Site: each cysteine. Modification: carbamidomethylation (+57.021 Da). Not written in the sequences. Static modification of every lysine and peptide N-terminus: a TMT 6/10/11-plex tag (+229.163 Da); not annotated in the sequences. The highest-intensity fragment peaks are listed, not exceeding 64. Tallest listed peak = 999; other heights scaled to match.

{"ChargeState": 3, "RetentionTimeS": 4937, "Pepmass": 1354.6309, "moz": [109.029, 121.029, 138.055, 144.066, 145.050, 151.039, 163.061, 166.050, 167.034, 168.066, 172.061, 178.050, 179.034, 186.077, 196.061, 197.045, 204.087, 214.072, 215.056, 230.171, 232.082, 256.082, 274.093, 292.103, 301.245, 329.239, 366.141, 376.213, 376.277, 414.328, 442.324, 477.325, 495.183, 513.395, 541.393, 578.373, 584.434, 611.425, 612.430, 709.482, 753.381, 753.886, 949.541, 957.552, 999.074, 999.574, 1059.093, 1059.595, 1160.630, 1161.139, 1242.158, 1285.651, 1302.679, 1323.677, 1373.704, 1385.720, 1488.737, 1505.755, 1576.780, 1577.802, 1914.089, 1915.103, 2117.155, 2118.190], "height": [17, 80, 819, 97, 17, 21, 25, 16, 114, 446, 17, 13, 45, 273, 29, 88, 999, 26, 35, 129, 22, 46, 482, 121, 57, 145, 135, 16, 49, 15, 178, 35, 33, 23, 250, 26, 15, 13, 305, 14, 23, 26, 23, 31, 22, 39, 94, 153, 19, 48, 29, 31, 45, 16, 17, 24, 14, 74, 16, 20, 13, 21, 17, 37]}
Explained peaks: y1 = 376.277, y2 = 477.325, y3 = 578.373, y10 = 1302.679, y11 = 1373.704, b1 = 329.239, b2 = 442.324, b3 = 541.393, b4 = 612.430, b5 = 709.482, y10-NH3 = 1285.651, a1 = 301.245, a2 = 414.328, a3 = 513.395, a4 = 584.434, HexNAc fragment = 138.055, HexNAc fragment = 144.066, HexNAc-2H2O = 168.066, HexNAc-H2O = 186.077, HexNAc = 204.087, NeuAc-H2O = 274.093, NeuAc = 292.103, HexHexNAc = 366.141, Y0++ = 957.552, Y1++ = 1059.093, Y2++ = 1160.630, Y0 = 1914.089, whole tag = 230.171, Y1++ M+1 = 1059.595, Y2++ M+1 = 1161.139, Y0 M+1 = 1915.103
Proposed sequence: VLVAPPSEEANTTK plus an N-glycan near 2148 Da; its composition is open
Estimated confidence: 90%
Measured neutral mass: 4060.871 Da

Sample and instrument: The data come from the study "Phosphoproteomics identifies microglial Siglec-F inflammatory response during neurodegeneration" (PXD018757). The material is from Mus musculus. Urea lysis, trypsin digestion, TMT 6/10-plex labelling, pTyr IP plus IMAC, pSer/pThr motif IP, high-pH fractionation, Fe-NTA; nanoLC-MS/MS on Q Exactive Plus/HF-X Orbitrap, HCD. Sample details: method: TMT labelled, phosphopeptide enrichment, LC-MS/MS. The proteins underwent trypsin digestion. The technique used to fragment the peptides was HCD.